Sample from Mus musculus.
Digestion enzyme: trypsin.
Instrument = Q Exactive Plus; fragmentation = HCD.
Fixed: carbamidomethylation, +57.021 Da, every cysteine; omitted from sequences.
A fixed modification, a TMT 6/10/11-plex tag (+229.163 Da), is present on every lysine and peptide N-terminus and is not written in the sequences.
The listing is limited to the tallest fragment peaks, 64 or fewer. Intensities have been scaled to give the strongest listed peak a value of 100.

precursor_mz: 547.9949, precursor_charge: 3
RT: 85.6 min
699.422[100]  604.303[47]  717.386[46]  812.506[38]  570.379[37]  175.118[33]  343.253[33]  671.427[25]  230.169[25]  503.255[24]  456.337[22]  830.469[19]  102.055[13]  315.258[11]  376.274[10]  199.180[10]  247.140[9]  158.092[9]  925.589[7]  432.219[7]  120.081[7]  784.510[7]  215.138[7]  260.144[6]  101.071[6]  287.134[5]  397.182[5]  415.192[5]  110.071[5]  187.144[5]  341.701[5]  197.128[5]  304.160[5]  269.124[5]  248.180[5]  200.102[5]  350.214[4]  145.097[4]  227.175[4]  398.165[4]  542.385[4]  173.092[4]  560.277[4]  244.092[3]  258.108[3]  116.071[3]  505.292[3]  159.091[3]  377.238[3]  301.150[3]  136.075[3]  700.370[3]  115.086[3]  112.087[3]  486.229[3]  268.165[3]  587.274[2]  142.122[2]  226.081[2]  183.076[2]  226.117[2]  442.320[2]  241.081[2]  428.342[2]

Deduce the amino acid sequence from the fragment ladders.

Since the precursor at m/z 547.9949 has charge 3+, its neutral mass is 1640.963 Da.

Reading from the C-terminal end, the y series starts at water plus a proton (19.018):
y1 175.118: +156.100 = R
y2 304.160: +129.042 = E
y3 432.219: +128.059 = Q
y4 503.255: +71.036 = A
y5 604.303: +101.048 = T
y6 717.386: +113.083 = L/I
y7 830.469: +113.083 = L/I
Last y ion to whole peptide (MH+): 811.50 = a stretch of undetermined residues

b ladder from the N-terminus, baseline proton = 1.007:
b1 343.253: +342.246 = L/I with the terminal +229.16
b2 456.337: +113.084 = L/I
b3 570.379: +114.042 = N
b4 699.422: +129.043 = E
b5 812.506: +113.084 = L/I
b6 925.589: +113.083 = L/I

The spectrum matches IINELILTAQER, whose calculated mass is 1640.966 Da. Telling L from I takes more than these masses.

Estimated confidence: almost certain
Ions assigned: 175.118 [y1], 304.160 [y2], 432.219 [y3], 503.255 [y4], 604.303 [y5], 717.386 [y6], 830.469 [y7], 343.253 [b1], 456.337 [b2], 570.379 [b3], 699.422 [b4], 812.506 [b5], 925.589 [b6], 158.092 [y1-NH3], 287.134 [y2-NH3], 415.192 [y3-NH3], 486.229 [y4-NH3], 587.274 [y5-NH3], 315.258 [a1], 428.342 [a2], 542.385 [a3], 671.427 [a4], 784.510 [a5], 145.097 [internal-TA-CO], 173.092 [internal-TA], 187.144 [internal-LT-CO], 197.128 [internal-LT-H2O], 199.180 [internal-LI-CO], 200.102 [internal-AQ], 215.138 [internal-LT], 226.081 [internal-NE-H2O], 227.175 [internal-LI], 244.092 [internal-NE], 258.108 [internal-QE], 301.150 [internal-TAQ], 101.071 [immonium Q], 102.055 [immonium E], 112.087 [immonium R-NH3], 230.169 [tag ion]